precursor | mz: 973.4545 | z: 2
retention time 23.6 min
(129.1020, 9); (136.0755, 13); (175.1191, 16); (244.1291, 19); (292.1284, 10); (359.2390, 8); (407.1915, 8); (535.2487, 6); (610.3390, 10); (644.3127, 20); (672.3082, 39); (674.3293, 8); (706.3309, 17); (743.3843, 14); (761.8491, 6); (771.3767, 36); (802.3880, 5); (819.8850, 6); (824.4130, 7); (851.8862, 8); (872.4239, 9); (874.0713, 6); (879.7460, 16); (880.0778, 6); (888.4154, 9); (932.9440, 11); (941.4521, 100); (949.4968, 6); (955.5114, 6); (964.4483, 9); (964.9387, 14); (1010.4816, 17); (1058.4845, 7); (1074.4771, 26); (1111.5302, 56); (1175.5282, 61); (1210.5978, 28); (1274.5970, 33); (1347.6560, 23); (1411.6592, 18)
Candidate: SGVYQHVTGEMM[Oxidation]GGHAIR
ID confidence: about even, 55%
Alternative assignments: SGVYQHVTGEM[Oxidation]MGGHAIR - about even, 40%
Protein match: Cathepsin B (CTSB, P07858)
Location: 264-281
Organism: Homo sapiens
Neutral mass: 1944.894 Da
Assigned peaks (first sequence): precursor-CH4SO^2 (941.4521), y11 (1175.5282), y11-CH4SO (1111.5302), b6 (672.3082), b7 (771.3767), y12 (1274.5970), y12-CH4SO (1210.5978), y10 (1074.4771), y13-CH4SO (1347.6560), a6 (644.3127), b3 (244.1291), y13 (1411.6592), y13^2 (706.3309), y10-CH4SO (1010.4816), y1 (175.1191), precursor-NH3^2 (964.9387), a7 (743.3843), imm Y (136.0755), int. YQ (292.1284), y6 (610.3390), precursor-H2O^2 (964.4483), y8 (888.4154), b8 (872.4239), b4 (407.1915), y15^2 (851.8862), y3 (359.2390), y13-CH4SO^2 (674.3293), b10 (1058.4845), y8-CH4SO (824.4130), y14-NH3^2 (761.8491), b5 (535.2487)

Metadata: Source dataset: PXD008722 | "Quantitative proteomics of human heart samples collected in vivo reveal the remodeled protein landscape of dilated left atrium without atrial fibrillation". Derived from Homo sapiens. Conditions of this sample: material: right atrium biopsy; clinical group: mitral valve regurgitation; fraction: 8. The protein sample was treated with trypsin for digestion. For these measurements the instrument was Q Exactive and fragmentation was done by HCD.